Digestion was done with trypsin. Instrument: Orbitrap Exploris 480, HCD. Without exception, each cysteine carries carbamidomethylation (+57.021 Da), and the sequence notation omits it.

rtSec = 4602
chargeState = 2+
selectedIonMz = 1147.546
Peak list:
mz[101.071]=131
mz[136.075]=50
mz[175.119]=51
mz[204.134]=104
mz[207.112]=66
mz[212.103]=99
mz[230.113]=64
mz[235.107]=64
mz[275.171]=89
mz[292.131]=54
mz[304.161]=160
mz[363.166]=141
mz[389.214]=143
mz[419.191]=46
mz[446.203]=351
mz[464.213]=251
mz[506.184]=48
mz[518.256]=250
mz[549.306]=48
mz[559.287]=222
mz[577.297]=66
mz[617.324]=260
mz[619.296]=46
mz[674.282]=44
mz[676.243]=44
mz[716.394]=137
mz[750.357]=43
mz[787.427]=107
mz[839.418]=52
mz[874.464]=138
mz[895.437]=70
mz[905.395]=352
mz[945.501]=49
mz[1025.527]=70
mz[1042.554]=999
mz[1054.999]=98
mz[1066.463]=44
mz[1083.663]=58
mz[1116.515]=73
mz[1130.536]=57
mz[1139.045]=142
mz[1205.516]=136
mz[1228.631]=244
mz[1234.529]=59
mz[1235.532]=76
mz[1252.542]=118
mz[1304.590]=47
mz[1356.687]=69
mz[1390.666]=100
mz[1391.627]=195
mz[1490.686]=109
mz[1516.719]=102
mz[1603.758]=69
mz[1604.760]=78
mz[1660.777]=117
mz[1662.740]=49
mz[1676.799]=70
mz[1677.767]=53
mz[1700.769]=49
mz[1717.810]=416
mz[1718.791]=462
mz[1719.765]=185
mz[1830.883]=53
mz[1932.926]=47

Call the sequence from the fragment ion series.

Neutral precursor mass: 2293.077 Da, from m/z 1147.546 at charge 2+.

y fragments, read from the C-terminus, starting with one water and one proton (19.018):
y2 204.134: +185.116 = tentatively G + K, order unknown
y3 275.171: +71.037 = A
y4 389.214: +114.043 = N
y5 518.256: +129.042 = E
y6 617.324: +99.068 = V
y7 716.394: +99.070 = V
y8 787.427: +71.033 = A
y9 874.464: +87.037 = S
y10 945.501: +71.037 = A
y11 1042.554: +97.053 = P
y12 1228.631: +186.077 = W
y13 1356.687: +128.056 = Q
y14 1516.719: +160.032 = C(+57.02)
y15 1603.758: +87.039 = S
y16 1660.777: +57.019 = G
y17 1717.810: +57.033 = G
y18 1830.883: +113.073 = L/I
Taking the last y ion from MH+ leaves 463.20 = a gap, left open

The b ladder begins at 1.007 (a proton) and is read from the N-terminus:
b2 235.107: +234.100 = tentatively A + Y, or F + S, or H + P, order unknown
b3 363.166: +128.059 = Q
b4 464.213: +101.047 = T
b5 577.297: +113.084 = L/I
b(n) 1066.463: +489.166 = a gap, left open
b(n) 1252.542: +186.079 = W
b(n) 1677.767: +425.225 = a gap, left open

What the steps support is [234.100]QTLGGSCQWPASAVVENA[185.116]; they leave the rest open. L = Leu or Ile.

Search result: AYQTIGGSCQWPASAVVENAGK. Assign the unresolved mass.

Gap 234.100 -> AY (234.100)
Gap 185.116 -> GK (185.116)
Calculated mass 2293.080 Da; observed 2293.077 Da.

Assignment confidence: very strong, 99%
Explained peaks:
| m/z | ion |
|---|---|
| 204.134 | y2 |
| 275.171 | y3 |
| 389.214 | y4 |
| 518.256 | y5 |
| 617.324 | y6 |
| 716.394 | y7 |
| 787.427 | y8 |
| 874.464 | y9 |
| 945.501 | y10 |
| 1042.554 | y11 |
| 1228.631 | y12 |
| 1356.687 | y13 |
| 1516.719 | y14 |
| 1603.758 | y15 |
| 1660.777 | y16 |
| 1717.810 | y17 |
| 1830.883 | y18 |
| 235.107 | b2 |
| 363.166 | b3 |
| 464.213 | b4 |
| 577.297 | b5 |
| 1066.463 | b10 |
| 1252.542 | b11 |
| 1677.767 | b16 |
| 1025.527 | y11-NH3 |
| 750.357 | y14-NH3 2+ |
| 1700.769 | y17-NH3 |
| 446.203 | b4-H2O |
| 559.287 | b5-H2O |
| 1234.529 | b11-H2O |
| 207.112 | a2 |
| 549.306 | a5 |
| 1139.045 | prec-NH3 2+ |
| 212.103 | internal QT-H2O |
| 230.113 | internal QT |
| 292.131 | internal YQ |
| 101.071 | Imm-Q |
| 136.075 | Imm-Y |
| 1235.532 | b11-H2O iso1 |
| 1604.760 | y15 iso1 |
Likely interfering peptide: ADFGDLSVVSVYHPSGTSGDER (2+), giving y1 175.119, y2 304.161, y3 419.191, b5 506.184, y9 905.395, y11 1205.516, y12 1304.590, b13 1390.666, y14 1490.686